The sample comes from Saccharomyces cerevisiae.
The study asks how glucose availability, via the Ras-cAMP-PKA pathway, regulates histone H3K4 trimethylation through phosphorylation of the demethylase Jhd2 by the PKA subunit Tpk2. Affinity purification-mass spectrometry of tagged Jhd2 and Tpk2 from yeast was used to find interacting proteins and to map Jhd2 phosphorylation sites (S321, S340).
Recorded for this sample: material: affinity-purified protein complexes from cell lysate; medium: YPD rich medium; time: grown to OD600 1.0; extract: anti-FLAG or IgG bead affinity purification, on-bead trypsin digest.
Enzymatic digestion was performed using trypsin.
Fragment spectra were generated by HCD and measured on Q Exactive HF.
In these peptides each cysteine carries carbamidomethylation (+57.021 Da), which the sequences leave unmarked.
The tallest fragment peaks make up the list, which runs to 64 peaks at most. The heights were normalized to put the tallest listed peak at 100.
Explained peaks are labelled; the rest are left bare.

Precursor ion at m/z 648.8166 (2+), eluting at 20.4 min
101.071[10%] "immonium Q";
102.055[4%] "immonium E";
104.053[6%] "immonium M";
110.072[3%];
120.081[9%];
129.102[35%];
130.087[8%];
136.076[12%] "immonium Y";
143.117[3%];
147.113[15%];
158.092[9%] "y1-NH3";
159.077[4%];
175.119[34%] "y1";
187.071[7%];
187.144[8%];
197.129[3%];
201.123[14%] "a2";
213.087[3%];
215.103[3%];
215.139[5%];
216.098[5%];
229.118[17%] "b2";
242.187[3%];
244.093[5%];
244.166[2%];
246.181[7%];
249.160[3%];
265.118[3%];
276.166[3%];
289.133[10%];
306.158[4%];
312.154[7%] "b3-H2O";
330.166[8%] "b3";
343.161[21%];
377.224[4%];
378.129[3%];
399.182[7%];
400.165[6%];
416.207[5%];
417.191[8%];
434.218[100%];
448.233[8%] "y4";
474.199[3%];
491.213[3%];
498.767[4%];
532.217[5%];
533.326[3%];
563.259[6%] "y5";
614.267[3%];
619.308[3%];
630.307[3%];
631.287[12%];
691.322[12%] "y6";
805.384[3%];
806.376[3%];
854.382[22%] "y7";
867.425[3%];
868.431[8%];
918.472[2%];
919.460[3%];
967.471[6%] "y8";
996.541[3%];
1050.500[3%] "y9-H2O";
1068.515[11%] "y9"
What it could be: {"VETLYQDMAAR": 0.99}
Mods: none
Elemental formula: C55H89N15O19S
Precursor error: +0.5 ppm
Bond coverage: 7 of 10
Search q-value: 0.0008
From protein: Large ribosomal subunit protein eL20A (RPL20A, P0CX23)
Residues: 103-113
Protein's organism: Saccharomyces cerevisiae
Peptide ends: one end was not made by the enzyme